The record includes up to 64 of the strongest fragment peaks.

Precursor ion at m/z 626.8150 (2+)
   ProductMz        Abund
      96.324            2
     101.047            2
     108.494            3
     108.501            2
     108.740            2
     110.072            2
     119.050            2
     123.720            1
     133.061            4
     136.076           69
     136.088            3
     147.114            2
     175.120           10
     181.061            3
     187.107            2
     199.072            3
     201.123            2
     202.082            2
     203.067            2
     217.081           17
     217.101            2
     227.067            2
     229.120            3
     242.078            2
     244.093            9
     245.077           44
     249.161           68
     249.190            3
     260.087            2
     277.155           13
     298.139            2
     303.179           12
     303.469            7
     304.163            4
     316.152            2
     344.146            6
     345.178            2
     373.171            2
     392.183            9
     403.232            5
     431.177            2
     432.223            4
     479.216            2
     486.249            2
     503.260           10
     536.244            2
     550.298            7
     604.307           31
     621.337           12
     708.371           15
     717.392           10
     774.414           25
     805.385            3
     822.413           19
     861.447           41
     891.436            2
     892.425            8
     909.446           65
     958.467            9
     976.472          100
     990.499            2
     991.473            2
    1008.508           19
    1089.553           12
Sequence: YLDSGLTAEQR [near certain, 99%]
Formula: C53H85N15O20
Calculated monoisotopic mass: 1251.6095 Da
Bond coverage: 10 of 10
Observed mass: 1251.615 Da
Order not shown by the fragments: none
What each peak is:
| m/z | ion |
|---|---|
| 175.12 | y1 |
| 303.18 | y2 |
| 432.22 | y3 |
| 503.26 | y4 |
| 604.31 | y5 |
| 717.39 | y6 |
| 774.41 | y7 |
| 861.45 | y8 |
| 976.47 | y9 |
| 1089.55 | y10 |
| 277.16 | b2 |
| 392.18 | b3 |
| 479.22 | b4 |
| 958.47 | y9-H2O |
| 249.16 | a2 |
| 201.12 | internal LD-CO |
| 203.07 | internal DS |
| 229.12 | internal LD |
| 242.08 | internal DSG-H2O |
| 260.09 | internal DSG |
| 298.14 | internal LDS-H2O |
| 316.15 | internal LDS |
| 373.17 | internal LDSG |
| 136.08 | Imm-Y |
Likely interfering peptide: DQVSNSAFVER [z=2] - b2 244.09, y2 304.16, y3 403.23, y4 550.30, y5 621.34, y6 708.37, y7 822.41, y8 909.45, y9 1008.51

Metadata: Species sampled: Drosophila melanogaster. The sample: material: cultured cells; medium: Schneider's Drosophila medium; time: 48 h. The proteins underwent trypsin digestion. The instrument was Q Exactive HF, and the fragmentation method was HCD.